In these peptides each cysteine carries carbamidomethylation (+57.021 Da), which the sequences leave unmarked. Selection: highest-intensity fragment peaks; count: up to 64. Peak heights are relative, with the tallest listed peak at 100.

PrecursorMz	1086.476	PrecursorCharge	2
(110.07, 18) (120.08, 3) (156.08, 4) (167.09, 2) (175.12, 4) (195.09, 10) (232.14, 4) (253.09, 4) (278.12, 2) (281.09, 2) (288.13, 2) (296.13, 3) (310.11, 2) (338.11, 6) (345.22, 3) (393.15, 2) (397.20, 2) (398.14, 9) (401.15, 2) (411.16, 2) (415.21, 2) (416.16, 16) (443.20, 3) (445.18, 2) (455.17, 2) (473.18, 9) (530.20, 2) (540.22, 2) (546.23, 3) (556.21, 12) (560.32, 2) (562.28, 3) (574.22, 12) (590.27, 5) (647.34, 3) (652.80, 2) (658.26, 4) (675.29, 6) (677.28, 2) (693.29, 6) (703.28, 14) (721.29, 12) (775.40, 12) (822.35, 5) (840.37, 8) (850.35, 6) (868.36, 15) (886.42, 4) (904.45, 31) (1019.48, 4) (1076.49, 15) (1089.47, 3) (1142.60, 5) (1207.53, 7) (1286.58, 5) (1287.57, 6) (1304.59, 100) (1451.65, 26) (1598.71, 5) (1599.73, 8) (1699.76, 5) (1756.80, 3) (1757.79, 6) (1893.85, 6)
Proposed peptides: {"YDHGTFFPMGDEGASSQIGR": "confident, 99%"}
PTMs: none
Molecular formula: C94H134N26O32S
Backbone bonds with an ion: 16 of 19
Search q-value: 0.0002
Residues the ladder does not order: Y1-D2, G13-A14, S16-Q17
Annotated peaks: 175.12 is y1+; 232.14 is y2+; 345.22 is y3+; 560.32 is y5+; 647.34 is y6+; 775.40 is y8+; 904.45 is y9+; 1019.48 is y10+; 1076.49 is y11+; 1207.53 is y12+; 1304.59 is y13+; 652.80 is y13++; 1451.65 is y14+; 1598.71 is y15+; 1699.76 is y16+; 1756.80 is y17+; 1893.85 is y18+; 416.16 is b3+; 473.18 is b4+; 574.22 is b5+; 721.29 is b6+; 868.36 is b7+; 886.42 is y9-H2O+; 1286.58 is y13-H2O+; 1287.57 is y13-NH3+; 398.14 is b3-H2O+; 455.17 is b4-H2O+; 556.21 is b5-H2O+; 703.28 is b6-H2O+; 445.18 is a4+; 546.23 is a5+; 693.29 is a6+; 840.37 is a7+; 167.09 is internal HG-CO; 195.09 is internal HG; 253.09 is internal DH; 278.12 is internal HGT-H2O; 296.13 is internal HGT; 310.11 is internal DHG; 401.15 is internal PMGD; 411.16 is internal DHGT; 443.20 is internal HGTF; 110.07 is H immonium; 120.08 is F immonium

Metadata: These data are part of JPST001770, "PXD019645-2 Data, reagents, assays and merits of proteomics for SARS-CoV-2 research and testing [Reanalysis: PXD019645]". Digestion of the proteins employed trypsin. Data were collected on Orbitrap Fusion Lumos.